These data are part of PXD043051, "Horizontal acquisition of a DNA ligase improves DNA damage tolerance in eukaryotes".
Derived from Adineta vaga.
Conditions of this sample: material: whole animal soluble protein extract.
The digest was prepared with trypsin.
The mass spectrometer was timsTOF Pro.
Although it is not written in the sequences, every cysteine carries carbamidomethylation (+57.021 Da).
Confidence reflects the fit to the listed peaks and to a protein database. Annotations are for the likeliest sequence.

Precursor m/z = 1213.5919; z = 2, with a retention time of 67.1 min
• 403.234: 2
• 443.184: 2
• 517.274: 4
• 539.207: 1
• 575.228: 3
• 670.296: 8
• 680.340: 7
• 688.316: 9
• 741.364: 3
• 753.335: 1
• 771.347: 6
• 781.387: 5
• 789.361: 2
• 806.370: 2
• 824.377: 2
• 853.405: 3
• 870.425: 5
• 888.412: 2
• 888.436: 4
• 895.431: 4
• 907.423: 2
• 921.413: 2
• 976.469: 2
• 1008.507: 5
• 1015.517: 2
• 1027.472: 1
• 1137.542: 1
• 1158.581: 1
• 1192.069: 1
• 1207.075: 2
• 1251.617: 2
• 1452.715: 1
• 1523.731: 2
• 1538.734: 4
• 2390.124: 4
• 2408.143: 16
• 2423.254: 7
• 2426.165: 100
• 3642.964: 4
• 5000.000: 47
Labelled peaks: 403.234 (y3 +VER), 517.274 (y4 +N), 680.340 (y5 +Y), 781.387 (y6 +T), 895.431 (y7 +N), 1008.507 (y8 +L), 1137.542 (y9 +E), 1251.617 (y10 +N), 1538.734 (y13 +SSI), 575.228 (b5), 688.316 (b6 +I), 789.361 (b7 +T), 888.436 (b8 +V), 443.184 (b4-H2O), 670.296 (b6-H2O), 771.347 (b7-H2O), 870.425 (b8-H2O), 2426.165 (precursor)
Plausible peptides:
- ETETNITVSSINELNTYNVER	0.99
Modifications: none
Elemental formula: C101H164N28O41
Calculated monoisotopic mass: 2425.1609 Da
Precursor error: +3.4 ppm
Intensity explained: 61%
Bond coverage: 12 of 20
Neutral mass: 2425.169 Da
Stretches of unproven order: E1-N5, S9-I11, V19-R21